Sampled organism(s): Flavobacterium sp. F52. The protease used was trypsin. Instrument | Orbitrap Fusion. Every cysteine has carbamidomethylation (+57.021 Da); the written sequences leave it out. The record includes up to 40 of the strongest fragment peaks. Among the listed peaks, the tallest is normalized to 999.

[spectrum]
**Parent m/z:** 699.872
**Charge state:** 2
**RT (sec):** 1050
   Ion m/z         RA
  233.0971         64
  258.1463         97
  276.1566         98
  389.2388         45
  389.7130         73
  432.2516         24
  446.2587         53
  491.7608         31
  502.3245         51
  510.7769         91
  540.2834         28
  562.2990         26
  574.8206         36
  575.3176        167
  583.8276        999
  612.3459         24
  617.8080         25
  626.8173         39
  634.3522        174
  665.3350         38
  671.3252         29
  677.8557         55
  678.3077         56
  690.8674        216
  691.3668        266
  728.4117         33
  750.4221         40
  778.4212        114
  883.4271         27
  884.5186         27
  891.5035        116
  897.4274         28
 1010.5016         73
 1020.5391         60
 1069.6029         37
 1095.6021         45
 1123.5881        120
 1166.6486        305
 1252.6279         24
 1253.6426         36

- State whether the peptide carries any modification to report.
  None to report.

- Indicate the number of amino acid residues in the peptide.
  12 residues in total.

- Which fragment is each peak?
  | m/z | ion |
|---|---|
| 276.1566 | y2 |
| 389.2388 | y3 |
| 502.3245 | y4 |
| 728.4117 | y6 |
| 884.5186 | y7 |
| 1069.6029 | y9 |
| 1166.6486 | y10 |
| 583.8276 | y10++ |
| 634.3522 | y11++ |
| 233.0971 | b2 |
| 671.3252 | b6 |
| 897.4274 | b8 |
| 1010.5016 | b9 |
| 1123.5881 | b10 |
| 562.2990 | b10++ |
| 1252.6279 | b11 |
| 626.8173 | b11++ |
| 258.1463 | y2-H2O |
| 574.8206 | y10-H2O++ |
| 575.3176 | y10-NH3++ |
| 617.8080 | b11-H2O++ |
| 1095.6021 | a10 |
| 690.8674 | p-H2O++ |
| 691.3668 | p-NH3++ |
| 665.3350 | int. PGQRPE |

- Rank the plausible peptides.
  1. MTPGQRPELIEK (prob. 0.99)

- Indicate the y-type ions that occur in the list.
  y2, y3, y4, y6, y7, y9, y10 and y11.

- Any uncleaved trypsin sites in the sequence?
  No missed cleavages.

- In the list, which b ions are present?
  b2, b6, b8, b9, b10 and b11.